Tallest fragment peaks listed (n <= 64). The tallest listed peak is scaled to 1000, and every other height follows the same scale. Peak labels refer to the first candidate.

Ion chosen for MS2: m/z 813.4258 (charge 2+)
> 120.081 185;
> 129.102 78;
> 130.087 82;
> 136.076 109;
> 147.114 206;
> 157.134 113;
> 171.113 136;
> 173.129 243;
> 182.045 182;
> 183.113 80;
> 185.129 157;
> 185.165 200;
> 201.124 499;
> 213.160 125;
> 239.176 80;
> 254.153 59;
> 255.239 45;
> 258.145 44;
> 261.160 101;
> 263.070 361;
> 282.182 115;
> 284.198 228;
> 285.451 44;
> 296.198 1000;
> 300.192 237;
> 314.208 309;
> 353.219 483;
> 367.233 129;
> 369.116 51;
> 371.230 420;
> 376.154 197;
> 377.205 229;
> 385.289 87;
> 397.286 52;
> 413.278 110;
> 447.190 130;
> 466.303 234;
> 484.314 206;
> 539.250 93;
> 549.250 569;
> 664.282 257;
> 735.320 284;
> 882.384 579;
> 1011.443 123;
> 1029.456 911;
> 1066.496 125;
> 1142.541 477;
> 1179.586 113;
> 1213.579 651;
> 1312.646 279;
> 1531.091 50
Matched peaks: 120.081 = imm(F) | 129.102 = y1-18 | 130.087 = y1-17 | 147.114 = y1 | 157.134 = internal-AL-28 | 171.113 = internal-VA | 173.129 = a2 | 183.113 = b2-18 | 185.129 = internal-AL | 185.165 = internal-IV-28 | 201.124 = b2 | 213.160 = internal-IV | 258.145 = y2-18 | 261.160 = internal-LF | 282.182 = internal-SIV-18 | 284.198 = internal-IVA | 296.198 = b3-18 | 300.192 = internal-SIV | 314.208 = b3 | 371.230 = internal-SIVA | 377.205 = y3 | 413.278 = b4 | 466.303 = b5-18 | 484.314 = b5 | 549.250 = y5 | 664.282 = y6 | 735.320 = y7 | 882.384 = y8 | 1011.443 = y9-18 | 1029.456 = y9 | 1142.541 = y10 | 1213.579 = y11 | 1312.646 = y12
Peptide: ISIVALFFAN[Deamidated]GDTEK
Conf.: 0.99
Modifications: deamidation on N10
Mass error: +1.4 ppm
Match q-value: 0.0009
Species: Bacillus subtilis
Precursor neutral mass: 1624.837 Da
Order not shown by the fragments: I1-S2, G11-D12, T13-E14

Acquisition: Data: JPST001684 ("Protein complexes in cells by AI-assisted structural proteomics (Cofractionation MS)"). Source species: Bacillus subtilis subsp. subtilis str. 168. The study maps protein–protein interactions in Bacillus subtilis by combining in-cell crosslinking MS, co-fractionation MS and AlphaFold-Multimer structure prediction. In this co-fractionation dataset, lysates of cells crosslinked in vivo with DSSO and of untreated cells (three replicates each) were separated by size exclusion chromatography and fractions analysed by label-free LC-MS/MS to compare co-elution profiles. Experimental condition: strain: 168. Protease used: trypsin. Instrument = Q Exactive.